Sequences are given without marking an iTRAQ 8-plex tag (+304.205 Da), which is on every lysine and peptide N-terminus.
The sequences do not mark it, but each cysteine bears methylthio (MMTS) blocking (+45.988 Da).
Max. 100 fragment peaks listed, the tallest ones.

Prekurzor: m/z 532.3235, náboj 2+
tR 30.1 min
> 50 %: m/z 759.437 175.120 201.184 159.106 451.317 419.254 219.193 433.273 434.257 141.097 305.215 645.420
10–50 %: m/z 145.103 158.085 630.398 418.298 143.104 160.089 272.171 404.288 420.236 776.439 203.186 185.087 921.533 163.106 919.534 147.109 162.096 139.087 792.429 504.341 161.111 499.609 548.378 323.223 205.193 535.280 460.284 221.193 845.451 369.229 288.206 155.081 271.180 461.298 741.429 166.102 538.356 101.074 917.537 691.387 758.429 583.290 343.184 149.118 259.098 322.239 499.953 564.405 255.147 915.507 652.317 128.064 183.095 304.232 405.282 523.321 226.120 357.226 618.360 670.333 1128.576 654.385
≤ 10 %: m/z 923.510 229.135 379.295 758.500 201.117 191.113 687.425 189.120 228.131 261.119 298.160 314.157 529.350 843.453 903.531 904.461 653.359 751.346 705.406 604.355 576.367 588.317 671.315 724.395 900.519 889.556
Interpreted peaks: 175.120 -> y_1+ +R, 288.206 -> y_2+ +I, 460.284 -> y_4+ +TA, 630.398 -> y_6+ +VA, 434.257 -> b_1+ +E, 604.355 -> b_3+ +VA, 705.406 -> b_4+ +T, 776.439 -> b_5+ +A, 271.180 -> y_2-NH3+, 758.429 -> b_5-H2O+, 576.367 -> a_3+, 523.321 -> precursor-H2O++, 305.215 -> tag ion
Sequence: EVATAIR
How sure: probable, 90%
Other possibilities: -
Modified residues: only the fixed ones
Precursor error: -1.5 ppm
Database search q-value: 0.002
Protein's organism: Homo sapiens
Observed mass: 1062.632 Da

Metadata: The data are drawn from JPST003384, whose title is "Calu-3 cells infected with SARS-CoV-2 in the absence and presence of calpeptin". The sample analysed here came from Homo sapiens. The sample: strain: Calu-3; material: cells. Digested with trypsin. The experiment used TripleTOF 5600 as its mass spectrometer.